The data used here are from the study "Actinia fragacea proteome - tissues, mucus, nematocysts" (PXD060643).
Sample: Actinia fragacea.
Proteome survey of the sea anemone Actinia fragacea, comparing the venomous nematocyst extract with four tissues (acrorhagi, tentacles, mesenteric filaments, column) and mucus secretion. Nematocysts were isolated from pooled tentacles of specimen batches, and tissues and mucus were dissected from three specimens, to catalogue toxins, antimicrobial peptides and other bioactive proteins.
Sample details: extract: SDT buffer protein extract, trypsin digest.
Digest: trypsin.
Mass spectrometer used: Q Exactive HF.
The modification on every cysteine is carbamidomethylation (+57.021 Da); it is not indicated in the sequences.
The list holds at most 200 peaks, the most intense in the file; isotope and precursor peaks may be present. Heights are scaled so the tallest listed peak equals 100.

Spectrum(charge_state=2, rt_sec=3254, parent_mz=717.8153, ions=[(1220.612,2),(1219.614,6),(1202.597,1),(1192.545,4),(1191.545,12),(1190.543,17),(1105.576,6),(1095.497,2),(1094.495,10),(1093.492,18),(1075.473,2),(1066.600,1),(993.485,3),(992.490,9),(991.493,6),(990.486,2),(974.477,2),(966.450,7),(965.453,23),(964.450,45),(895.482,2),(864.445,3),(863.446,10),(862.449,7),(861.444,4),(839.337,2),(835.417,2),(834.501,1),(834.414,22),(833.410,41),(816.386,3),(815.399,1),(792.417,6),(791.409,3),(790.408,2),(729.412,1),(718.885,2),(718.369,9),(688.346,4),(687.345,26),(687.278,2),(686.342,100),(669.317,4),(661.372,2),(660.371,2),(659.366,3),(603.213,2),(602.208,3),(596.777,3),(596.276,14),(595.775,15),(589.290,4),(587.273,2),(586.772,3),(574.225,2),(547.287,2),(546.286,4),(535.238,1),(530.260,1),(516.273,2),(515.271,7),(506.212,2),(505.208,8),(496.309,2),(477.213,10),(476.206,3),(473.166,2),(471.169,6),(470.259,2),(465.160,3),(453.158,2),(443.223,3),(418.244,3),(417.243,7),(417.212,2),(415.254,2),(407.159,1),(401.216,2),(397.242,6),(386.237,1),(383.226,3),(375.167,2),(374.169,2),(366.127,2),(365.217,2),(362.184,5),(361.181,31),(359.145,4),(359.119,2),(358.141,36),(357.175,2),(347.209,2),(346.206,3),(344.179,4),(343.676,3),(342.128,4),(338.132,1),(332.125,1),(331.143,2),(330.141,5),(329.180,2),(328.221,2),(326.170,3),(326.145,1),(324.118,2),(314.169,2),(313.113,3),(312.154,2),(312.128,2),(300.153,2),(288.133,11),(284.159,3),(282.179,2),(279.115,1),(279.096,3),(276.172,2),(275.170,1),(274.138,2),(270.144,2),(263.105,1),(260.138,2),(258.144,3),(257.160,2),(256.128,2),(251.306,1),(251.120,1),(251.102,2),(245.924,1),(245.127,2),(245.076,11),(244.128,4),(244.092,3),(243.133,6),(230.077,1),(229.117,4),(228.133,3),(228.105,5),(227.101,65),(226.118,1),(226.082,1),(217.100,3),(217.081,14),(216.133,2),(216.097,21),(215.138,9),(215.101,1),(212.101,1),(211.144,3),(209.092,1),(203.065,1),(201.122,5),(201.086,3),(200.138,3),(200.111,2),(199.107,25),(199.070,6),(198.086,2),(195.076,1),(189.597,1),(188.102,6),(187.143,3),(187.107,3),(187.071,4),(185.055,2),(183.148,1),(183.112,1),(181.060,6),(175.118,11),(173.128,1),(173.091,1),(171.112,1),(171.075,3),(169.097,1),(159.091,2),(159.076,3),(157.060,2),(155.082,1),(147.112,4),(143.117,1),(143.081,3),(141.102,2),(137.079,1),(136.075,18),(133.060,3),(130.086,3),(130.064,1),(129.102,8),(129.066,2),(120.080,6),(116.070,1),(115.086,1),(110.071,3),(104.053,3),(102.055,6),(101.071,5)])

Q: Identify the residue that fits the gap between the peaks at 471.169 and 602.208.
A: For a gap of 131.039, the match is methionine (M), with residue mass 131.040.

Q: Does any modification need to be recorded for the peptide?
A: No modifications to list.

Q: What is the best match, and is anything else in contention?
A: DEPEMFPLDGER
ID confidence: 0.99

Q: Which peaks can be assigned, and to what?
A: 175.118 -> y1 | 361.181 -> y3 | 476.206 -> y4 | 589.290 -> y5 | 686.342 -> y6 | 343.676 -> y6²⁺ | 833.410 -> y7 | 417.212 -> y7²⁺ | 964.450 -> y8 | 1093.492 -> y9 | 1190.543 -> y10 | 595.775 -> y10²⁺ | 245.076 -> b2 | 342.128 -> b3 | 471.169 -> b4 | 602.208 -> b5 | 669.317 -> y6-NH3 | 815.399 -> y7-H2O | 816.386 -> y7-NH3 | 1075.473 -> y9-H2O | 586.772 -> y10-H2O²⁺ | 324.118 -> b3-H2O | 453.158 -> b4-H2O | 217.081 -> a2 | 159.076 -> int. GE-CO | 183.148 -> int. PL-CO | 187.071 -> int. GE | 199.107 -> int. EP-CO | 201.122 -> int. LD-CO | 209.092 -> int. EP-H2O | 211.144 -> int. PL | 227.101 -> int. EP | 229.117 -> int. LD | 245.127 -> int. FP | 251.120 -> int. MF-CO | 279.115 -> int. MF | 326.170 -> int. PLD | 358.141 -> int. PEM | 505.208 -> int. PEMF | 102.055 -> E immonium | 104.053 -> M immonium | 120.080 -> F immonium | 200.111 -> int. EP-CO iso1 | 228.105 -> int. EP iso1 | 359.145 -> int. PEM iso1 | 362.184 -> y3 iso1 | 506.212 -> int. PEMF iso1 | 587.273 -> y10-H2O²⁺ iso1 | 596.276 -> y10²⁺ iso1 | 596.777 -> y10²⁺ iso2 | 603.213 -> b5 iso1 | 687.345 -> y6 iso1 | 688.346 -> y6 iso2 | 834.414 -> y7 iso1 | 835.417 -> y7 iso2 | 965.453 -> y8 iso1 | 966.450 -> y8 iso2 | 1094.495 -> y9 iso1 | 1095.497 -> y9 iso2 | 1191.545 -> y10 iso1 | 1192.545 -> y10 iso2

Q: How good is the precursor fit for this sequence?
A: Compared with the calculated m/z (717.8139), the error amounts to +1.9 ppm.

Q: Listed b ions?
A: b2, b3, b4 and b5.

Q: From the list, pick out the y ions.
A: y1, y3, y4, y5, y6, y7, y8, y9 and y10.

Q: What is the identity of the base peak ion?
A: The identity of the m/z 686.342 peak is y6: the last 6 residues (PLDGER), charge 1+.